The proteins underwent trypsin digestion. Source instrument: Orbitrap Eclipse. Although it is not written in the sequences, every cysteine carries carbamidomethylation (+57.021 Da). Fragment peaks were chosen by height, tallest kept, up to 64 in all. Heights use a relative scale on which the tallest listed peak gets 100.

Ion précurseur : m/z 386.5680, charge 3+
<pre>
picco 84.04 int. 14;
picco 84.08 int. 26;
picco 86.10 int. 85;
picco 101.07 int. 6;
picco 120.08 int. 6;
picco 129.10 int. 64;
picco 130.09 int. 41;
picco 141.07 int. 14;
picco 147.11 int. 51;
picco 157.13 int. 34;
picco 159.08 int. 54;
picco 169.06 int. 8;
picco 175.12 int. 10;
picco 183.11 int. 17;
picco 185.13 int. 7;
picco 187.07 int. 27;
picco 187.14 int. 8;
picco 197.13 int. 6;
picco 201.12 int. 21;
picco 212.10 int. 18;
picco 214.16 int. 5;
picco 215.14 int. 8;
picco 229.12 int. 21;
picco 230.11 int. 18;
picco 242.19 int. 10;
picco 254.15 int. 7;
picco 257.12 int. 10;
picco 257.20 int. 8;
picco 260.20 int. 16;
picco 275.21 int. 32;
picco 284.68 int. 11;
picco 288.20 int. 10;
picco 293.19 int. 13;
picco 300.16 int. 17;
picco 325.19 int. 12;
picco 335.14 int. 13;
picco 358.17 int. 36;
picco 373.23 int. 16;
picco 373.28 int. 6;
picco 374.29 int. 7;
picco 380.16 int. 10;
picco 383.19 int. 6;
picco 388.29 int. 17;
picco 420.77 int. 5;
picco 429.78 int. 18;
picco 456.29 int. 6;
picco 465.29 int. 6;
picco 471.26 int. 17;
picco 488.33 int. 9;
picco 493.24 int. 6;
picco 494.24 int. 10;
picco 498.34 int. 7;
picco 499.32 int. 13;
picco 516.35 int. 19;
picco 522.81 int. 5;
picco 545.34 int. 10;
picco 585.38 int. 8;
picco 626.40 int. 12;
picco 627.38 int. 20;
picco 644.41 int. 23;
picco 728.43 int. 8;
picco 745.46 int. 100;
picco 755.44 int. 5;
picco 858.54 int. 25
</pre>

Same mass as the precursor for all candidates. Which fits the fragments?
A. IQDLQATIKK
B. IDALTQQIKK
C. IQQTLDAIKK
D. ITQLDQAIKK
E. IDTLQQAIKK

B

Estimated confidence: 0.99
Peak annotations: 745.46 y6, 86.10 imm L/I, 129.10 y1-H2O, 159.08 int(DA-CO), 147.11 y1, 130.09 y1-NH3, 358.17 int(TQQ), 157.13 int(AL-CO), 275.21 y2, 187.07 int(DA), 84.08 imm K-NH3, 858.54 y7, 644.41 y5, 229.12 b2, 201.12 a2, 627.38 y5-NH3, 516.35 y4, 230.11 int(TQ), 429.78 y7^2, 212.10 int(TQ-H2O), 471.26 int(LTQQ), 300.16 b3, 388.29 y3, 373.23 y6^2, 84.04 imm Q-NH3, 499.32 y4-NH3, 242.19 int(IK), 257.12 int(QQ), 257.20 y2-H2O, 728.43 y6-NH3, 215.14 int(LT), 187.14 int(LT-CO), 498.34 y4-H2O, 185.13 int(AL), 456.29 y8-H2O^2, 101.07 imm Q, 465.29 y8^2, 197.13 int(LT-H2O), 420.77 y7-H2O^2, 522.81 y9^2